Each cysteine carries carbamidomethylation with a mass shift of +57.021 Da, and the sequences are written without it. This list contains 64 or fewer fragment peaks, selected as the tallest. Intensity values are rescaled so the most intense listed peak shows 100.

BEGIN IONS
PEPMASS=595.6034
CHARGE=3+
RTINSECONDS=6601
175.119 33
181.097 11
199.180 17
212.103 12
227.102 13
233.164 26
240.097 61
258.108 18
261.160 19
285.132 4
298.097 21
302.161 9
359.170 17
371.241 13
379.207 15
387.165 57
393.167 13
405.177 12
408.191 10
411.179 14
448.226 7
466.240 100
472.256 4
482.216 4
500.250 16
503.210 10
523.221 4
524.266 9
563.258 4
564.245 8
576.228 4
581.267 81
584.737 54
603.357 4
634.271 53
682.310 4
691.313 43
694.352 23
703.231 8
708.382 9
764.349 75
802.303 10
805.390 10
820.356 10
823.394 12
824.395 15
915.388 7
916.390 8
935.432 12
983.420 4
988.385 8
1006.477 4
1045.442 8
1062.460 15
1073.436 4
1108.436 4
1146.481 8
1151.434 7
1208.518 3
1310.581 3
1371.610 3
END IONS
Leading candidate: EQFLVYCEIDSFGR with a sodium ion in place of a proton (+21.982 Da) (unlocalised)
Estimated probability: 90%
Precursor neutral mass: 1783.788 Da
Identified fragments: 175.12 is y(1); 233.16 is internal-FL-CO; 240.10 is b(2)-H2O; 258.11 is b(2); 261.16 is internal-FL; 379.21 is y(3); 387.17 is b(3)-H2O; 405.18 is b(3); 448.23 is y(4)-H2O; 466.24 is y(4); 500.25 is b(4)-H2O; 503.21 is y(8)^2+; 563.26 is y(5)-H2O; 564.25 is y(5)-NH3; 576.23 is y(9)-NH3^2+; 581.27 is y(5); 584.74 is y(9)^2+; 634.27 is y(10)^2+; 694.35 is y(6); 764.35 is y(12)^2+; 988.39 is y(8)-NH3; 1073.44 is b(8)-H2O; 1151.43 is y(9)-NH3

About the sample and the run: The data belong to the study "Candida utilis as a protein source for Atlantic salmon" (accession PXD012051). Organism of origin: Salmo salar. Sample conditions: material: blood plasma. Digestion was done with trypsin. Spectra from Q Exactive.